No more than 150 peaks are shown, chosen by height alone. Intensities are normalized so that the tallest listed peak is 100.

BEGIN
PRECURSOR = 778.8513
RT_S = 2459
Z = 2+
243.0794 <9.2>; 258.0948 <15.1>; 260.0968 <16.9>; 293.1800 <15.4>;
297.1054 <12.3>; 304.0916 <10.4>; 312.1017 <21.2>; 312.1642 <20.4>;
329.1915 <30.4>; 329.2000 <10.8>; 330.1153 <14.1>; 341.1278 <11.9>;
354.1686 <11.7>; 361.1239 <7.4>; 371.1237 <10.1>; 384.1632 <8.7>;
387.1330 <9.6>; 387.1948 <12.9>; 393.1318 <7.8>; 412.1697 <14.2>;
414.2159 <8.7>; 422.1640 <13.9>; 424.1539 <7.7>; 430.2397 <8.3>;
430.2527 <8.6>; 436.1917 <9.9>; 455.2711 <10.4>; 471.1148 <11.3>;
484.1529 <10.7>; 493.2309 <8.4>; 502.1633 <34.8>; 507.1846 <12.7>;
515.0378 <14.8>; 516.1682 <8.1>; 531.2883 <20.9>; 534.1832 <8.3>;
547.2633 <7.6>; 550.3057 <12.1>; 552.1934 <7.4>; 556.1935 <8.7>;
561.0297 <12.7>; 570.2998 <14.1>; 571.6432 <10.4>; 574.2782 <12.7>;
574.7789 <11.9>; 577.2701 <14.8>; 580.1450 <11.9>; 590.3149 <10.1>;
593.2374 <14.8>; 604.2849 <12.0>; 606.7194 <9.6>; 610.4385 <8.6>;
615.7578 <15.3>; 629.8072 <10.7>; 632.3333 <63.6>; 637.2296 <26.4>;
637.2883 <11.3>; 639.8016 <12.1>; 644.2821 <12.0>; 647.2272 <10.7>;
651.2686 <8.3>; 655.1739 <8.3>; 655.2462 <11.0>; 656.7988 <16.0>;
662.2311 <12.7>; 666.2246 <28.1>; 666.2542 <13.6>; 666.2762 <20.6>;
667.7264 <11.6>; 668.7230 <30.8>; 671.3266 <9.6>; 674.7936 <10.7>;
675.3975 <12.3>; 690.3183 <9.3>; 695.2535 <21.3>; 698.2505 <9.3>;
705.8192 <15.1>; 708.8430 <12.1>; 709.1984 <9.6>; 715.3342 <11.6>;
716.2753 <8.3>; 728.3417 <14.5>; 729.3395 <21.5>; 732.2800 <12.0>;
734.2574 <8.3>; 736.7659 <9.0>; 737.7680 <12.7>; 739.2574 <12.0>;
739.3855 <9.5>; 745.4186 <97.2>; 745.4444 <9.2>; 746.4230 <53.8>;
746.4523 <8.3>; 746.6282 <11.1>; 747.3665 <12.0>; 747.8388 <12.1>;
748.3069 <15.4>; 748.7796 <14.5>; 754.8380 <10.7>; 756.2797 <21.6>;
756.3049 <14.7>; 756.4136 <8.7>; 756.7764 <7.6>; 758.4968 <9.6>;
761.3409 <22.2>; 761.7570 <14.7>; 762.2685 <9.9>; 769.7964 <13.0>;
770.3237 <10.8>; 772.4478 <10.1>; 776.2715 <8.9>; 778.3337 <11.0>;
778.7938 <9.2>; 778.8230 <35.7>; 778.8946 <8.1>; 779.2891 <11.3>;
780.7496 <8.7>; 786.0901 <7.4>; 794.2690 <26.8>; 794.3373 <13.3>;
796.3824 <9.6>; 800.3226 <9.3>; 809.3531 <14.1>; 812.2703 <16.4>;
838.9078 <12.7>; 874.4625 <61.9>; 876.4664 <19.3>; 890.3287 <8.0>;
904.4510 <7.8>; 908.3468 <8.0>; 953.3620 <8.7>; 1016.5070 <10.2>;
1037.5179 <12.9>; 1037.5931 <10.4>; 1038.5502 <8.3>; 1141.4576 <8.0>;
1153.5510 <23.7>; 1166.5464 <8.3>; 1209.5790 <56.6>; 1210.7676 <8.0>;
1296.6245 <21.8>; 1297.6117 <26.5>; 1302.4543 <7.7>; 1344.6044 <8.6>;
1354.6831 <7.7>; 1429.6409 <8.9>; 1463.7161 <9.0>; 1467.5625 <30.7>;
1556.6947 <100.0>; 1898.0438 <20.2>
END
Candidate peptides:
1. EMSGDYELTTTPGR | almost certain
PTMs: none
Chemical formula: C64H101N17O26S
Mass error: +3.6 ppm
Backbone bonds with an ion: 9 of 13
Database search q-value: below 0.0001
Protein: Protein AMBP (LOC116035099, A0A8C9X698)
Order not shown by the fragments: E1-M2, G4-D5, P12-R14
Fragment ions:
  243.0794 b2-H2O
  312.1642 y3-NH3
  329.1915 y3
  330.1153 b3-H2O
  387.1330 b4-H2O
  430.2397 y4
  502.1633 b5-H2O
  531.2883 y5
  632.3333 y6
  639.8016 y12-H2O²⁺
  705.8192 y13-NH3²⁺
  745.4186 y7
  746.4230 y7 13C
  770.3237 precursor-NH3²⁺
  794.2690 b7-H2O
  812.2703 b7
  874.4625 y8
  1037.5179 y9
  1209.5790 y11
  1296.6245 y12
  1556.6947 precursor

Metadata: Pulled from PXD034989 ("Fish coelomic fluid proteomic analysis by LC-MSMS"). The study characterises the proteome of rainbow trout coelomic fluid and looks for proteins that explain why salmonid eggs stay viable after ovulation. Coelomic fluid from three salmonid species was compared with ovarian fluid from non-salmonid fishes. Rainbow trout coelomic fluid was also fractionated by gel filtration and anion exchange, and the fractions that preserved egg viability were analysed. Peptides were produced with trypsin as the protease. These spectra were measured on timsTOF Pro.